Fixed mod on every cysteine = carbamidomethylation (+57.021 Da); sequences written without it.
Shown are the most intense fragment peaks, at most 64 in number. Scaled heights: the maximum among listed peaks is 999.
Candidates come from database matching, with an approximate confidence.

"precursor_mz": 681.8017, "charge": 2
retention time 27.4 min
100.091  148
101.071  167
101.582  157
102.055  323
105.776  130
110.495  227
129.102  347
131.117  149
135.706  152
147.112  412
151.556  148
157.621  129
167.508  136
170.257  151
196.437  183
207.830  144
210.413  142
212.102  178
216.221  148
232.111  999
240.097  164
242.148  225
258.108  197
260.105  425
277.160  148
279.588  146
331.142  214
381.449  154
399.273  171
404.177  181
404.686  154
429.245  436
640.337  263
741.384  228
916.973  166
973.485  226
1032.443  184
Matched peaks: [(147.11, "y1"), (429.25, "y4"), (640.34, "y6"), (741.38, "y7"), (260.11, "b2"), (331.14, "b3"), (129.10, "y1-H2O"), (232.11, "a2")]
Matches:
1) CVACMTPNPNAK (prob. 0.99)
Formula: C54H91N17O18S3
Precursor mass error: -0.1 ppm
Share of listed intensity explained: 40%
Bonds covered: 6 of 11
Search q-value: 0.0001
Organism: Sparus aurata
Neutral mass: 1361.589 Da
Order taken from the database: C1-V2, C4-M5, P7-N8, P9-A11

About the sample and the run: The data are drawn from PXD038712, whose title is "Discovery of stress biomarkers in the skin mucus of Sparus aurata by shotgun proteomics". The biological material was derived from Sparus aurata. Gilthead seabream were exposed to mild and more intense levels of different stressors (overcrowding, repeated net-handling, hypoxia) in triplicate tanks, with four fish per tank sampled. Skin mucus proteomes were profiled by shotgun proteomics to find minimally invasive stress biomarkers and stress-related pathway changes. Sample conditions: material: skin mucus; treatment: hypoxia. The peptides come from proteins digested with trypsin. The spectra were recorded on Q Exactive.